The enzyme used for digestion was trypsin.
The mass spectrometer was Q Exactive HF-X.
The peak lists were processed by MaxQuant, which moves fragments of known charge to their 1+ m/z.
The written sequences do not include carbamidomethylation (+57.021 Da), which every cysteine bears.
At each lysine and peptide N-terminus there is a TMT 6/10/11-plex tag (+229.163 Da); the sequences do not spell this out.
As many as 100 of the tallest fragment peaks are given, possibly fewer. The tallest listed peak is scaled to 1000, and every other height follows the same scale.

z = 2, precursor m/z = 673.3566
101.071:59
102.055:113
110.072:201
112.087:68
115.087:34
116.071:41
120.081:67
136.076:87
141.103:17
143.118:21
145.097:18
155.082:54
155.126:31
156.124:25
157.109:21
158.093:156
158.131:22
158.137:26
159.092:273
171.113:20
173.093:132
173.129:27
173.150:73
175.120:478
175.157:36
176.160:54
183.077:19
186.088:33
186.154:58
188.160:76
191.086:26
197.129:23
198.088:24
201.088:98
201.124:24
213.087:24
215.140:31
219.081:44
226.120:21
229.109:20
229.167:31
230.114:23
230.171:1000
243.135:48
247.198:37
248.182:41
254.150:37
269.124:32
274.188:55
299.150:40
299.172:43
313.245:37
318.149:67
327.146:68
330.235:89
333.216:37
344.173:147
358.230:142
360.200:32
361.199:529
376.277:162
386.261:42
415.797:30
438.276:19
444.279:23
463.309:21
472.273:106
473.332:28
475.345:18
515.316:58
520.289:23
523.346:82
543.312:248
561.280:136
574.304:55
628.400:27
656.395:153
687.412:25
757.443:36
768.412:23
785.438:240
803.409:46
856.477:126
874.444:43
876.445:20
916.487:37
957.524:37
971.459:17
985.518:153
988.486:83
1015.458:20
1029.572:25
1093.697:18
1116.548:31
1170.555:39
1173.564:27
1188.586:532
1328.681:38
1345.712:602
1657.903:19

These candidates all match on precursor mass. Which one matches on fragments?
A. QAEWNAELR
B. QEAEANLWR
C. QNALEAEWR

It's C: QNALEAEWR. Matched b and y ions: 3 for A, 5 for B and 13 for C.

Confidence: almost certain
Ion assignments: imm(Q) = 101.071, imm(E) = 102.055, imm(R-NH3) = 112.087, y1-H2O = 157.109, y1-NH3 = 158.093, imm(W) = 159.092, y1 = 175.120, tag ion = 230.171, int(NAL) = 299.172, a1 = 330.235, y2-NH3 = 344.173, b1 = 358.230, y2 = 361.199, a2 = 444.279, b2 = 472.273, a3 = 515.316, b3 = 543.312, y4 = 561.280, a4 = 628.400, b4 = 656.395, a5 = 757.443, b5-NH3 = 768.412, b5 = 785.438, y6 = 803.409, b6 = 856.477, y7 = 874.444, a7 = 957.524, y8-NH3 = 971.459, b7 = 985.518, y8 = 988.486, prec = 1345.712